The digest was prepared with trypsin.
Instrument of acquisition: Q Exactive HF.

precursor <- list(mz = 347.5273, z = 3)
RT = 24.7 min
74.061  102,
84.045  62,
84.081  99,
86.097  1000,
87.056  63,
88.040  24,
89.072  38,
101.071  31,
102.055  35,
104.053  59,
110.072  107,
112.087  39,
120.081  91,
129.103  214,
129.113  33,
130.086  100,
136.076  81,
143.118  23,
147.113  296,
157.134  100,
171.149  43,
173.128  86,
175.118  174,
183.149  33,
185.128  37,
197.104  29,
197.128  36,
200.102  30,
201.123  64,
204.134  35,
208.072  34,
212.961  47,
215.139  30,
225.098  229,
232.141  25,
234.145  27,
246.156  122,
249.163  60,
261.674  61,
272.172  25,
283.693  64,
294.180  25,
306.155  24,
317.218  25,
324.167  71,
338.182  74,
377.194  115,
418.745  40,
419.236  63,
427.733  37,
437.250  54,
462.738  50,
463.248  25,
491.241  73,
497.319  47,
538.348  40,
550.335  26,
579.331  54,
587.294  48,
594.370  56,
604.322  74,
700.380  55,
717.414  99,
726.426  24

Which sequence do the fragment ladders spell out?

The 3+ precursor at m/z 347.5273 corresponds to a neutral mass of 1039.560 Da.

Reading the y ions from the C-terminus, with water plus a proton (19.018) as the start:
y1 175.118: +156.100 = R
y2 246.156: +71.038 = A
y3 377.194: +131.038 = M
y4 491.241: +114.047 = N
y5 604.322: +113.081 = L/I
y6 717.414: +113.092 = L/I
Remainder from the last y ion to MH+: 323.15 = a mass that would fit H + W

Start at 1.007 (a proton) and follow the b series from the N-terminus:
b? 324.167: +323.160 = an unresolved gap
b? 437.250: +113.083 = L/I
b? 550.335: +113.085 = L/I

Putting the steps together: {323.160}LLNMAR. This is not a full sequence. Read L as L or I.

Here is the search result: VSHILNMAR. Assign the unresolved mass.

323.160: VSH, 323.159 by calculation
Whole peptide: calculated 1039.560 Da, measured 1039.560.

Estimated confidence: 0.99
Labelled peaks:
y1	175.118
y2	246.156
y3	377.194
y4	491.241
y5	604.322
y6	717.414
y7++	427.733
b3	324.167
b4	437.250
b5	550.335
y5-NH3	587.294
y6-NH3	700.380
y8-NH3++	462.738
b3-H2O	306.155
b4-H2O	419.236
internal SH-CO	197.104
internal SH	225.098
internal SHI	338.182
L/I immonium	86.097
N immonium	87.056
M immonium	104.053
H immonium	110.072
R-NH3 immonium	112.087
R immonium	129.113